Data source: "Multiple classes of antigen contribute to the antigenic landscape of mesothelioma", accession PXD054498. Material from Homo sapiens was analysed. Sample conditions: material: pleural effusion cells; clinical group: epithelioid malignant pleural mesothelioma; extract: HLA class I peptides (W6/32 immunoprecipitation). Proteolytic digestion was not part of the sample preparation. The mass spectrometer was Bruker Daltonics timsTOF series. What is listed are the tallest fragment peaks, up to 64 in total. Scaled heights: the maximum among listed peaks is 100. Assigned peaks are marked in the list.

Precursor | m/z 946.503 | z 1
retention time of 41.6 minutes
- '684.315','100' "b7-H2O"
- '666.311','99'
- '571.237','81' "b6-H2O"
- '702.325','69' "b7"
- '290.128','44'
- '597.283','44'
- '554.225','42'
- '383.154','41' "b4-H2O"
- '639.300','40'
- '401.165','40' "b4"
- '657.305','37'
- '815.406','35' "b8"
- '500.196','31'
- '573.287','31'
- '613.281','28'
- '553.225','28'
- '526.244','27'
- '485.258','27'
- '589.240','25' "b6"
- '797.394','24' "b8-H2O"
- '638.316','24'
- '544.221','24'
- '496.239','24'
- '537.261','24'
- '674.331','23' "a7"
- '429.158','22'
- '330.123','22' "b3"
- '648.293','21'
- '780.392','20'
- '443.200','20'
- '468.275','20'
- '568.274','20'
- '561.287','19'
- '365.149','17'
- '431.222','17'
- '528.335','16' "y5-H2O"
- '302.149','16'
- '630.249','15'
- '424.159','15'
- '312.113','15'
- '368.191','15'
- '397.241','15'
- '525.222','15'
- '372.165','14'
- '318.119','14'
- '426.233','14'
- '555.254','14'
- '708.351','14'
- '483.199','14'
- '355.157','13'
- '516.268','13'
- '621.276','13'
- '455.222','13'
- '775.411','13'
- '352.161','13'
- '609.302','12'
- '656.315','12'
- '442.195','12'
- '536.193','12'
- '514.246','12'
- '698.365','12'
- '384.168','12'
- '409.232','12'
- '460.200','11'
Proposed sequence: EEAASTLLL 99%
Mods: none; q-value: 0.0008; Protein: GH3 domain-containing protein (GHDC, Q8N2G8); Protein positions: 332-340